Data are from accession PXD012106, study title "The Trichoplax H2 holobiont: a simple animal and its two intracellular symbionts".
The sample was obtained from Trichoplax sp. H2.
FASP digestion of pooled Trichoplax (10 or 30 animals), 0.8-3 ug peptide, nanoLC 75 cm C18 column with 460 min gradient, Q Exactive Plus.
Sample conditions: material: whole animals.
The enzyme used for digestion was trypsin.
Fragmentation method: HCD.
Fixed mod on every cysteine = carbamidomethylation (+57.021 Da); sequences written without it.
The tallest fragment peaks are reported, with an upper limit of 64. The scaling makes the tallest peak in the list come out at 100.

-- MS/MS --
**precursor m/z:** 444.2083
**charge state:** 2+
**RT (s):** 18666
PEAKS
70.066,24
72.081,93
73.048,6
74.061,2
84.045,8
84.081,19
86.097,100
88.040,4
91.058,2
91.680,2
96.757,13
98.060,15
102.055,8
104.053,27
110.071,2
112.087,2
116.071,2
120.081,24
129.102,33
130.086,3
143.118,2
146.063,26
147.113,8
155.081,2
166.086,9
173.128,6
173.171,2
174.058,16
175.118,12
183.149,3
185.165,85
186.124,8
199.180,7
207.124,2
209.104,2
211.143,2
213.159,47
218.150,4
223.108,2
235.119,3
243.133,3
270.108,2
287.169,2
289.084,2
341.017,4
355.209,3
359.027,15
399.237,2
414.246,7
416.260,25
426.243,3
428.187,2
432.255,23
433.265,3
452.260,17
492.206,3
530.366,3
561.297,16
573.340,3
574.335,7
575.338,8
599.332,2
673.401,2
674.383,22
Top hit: [Acetyl]-MDFPHAK, probability 0.99
PTMs: acetylation on the N-terminus; Monoisotopic mass: 886.4007 Da; Precursor error: +1.5 ppm; Intensity explained: 26%; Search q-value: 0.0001; From protein: Calcium-transporting ATPase (TRIADDRAFT_28963, B3S4L8); Location: 1-7; Order not fixed by the main ion series: none
Peak labels: 147.11 y1, 218.15 y2, 355.21 y3, 452.26 y4, 599.33 y5, 174.06 b1, 289.08 b2, 129.10 y1-H2O, 130.09 y1-NH3, 146.06 a1, 70.07 immonium P, 84.08 immonium K-NH3, 88.04 immonium D, 104.05 immonium M, 110.07 immonium H, 120.08 immonium F